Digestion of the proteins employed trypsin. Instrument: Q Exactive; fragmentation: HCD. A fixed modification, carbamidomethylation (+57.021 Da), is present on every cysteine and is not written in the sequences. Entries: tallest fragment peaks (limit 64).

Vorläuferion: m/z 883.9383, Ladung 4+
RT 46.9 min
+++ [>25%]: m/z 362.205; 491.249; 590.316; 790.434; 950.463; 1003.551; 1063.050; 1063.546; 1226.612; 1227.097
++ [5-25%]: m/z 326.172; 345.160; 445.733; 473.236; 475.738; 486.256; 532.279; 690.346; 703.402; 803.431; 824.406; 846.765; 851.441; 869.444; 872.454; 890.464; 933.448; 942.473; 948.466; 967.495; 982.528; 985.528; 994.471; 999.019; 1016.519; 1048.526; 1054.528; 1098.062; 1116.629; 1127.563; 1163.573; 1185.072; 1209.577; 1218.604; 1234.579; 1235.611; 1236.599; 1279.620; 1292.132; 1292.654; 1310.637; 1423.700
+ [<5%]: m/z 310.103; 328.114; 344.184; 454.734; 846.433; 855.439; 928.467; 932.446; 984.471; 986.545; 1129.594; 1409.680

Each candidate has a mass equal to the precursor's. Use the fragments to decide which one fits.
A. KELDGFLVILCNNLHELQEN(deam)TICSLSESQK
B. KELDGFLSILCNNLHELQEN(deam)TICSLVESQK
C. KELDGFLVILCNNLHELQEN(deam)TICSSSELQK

B, which is KELDGFLSILCNNLHELQEN(deam)TICSLVESQK. The counts of b and y ions that match are 6 for A, 25 for B and 4 for C.

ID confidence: confident, 98%
Peaks accounted for: y3 at 362.205, b8^2 at 445.733, y4-H2O at 473.236, y8^2 at 475.738, b4 at 486.256, y4 at 491.249, y9^2 at 532.279, y5 at 590.316, b6 at 690.346, y6 at 703.402, y7 at 790.434, b7 at 803.431, b15-NH3^2 at 869.444, b8-H2O at 872.454, b8 at 890.464, y8-H2O at 932.446, y8-NH3 at 933.448, b16^2 at 942.473, y24^3 at 948.466, y8 at 950.463, b9-H2O at 985.528, b17^2 at 999.019, b9 at 1003.551, b18-NH3^2 at 1054.528, b18^2 at 1063.050, y9 at 1063.546, b10 at 1116.629, b19^2 at 1127.563, b20^2 at 1185.072, b21-H2O^2 at 1226.612, b21-NH3^2 at 1227.097, b21^2 at 1235.611, y11 at 1279.620, b22^2 at 1292.132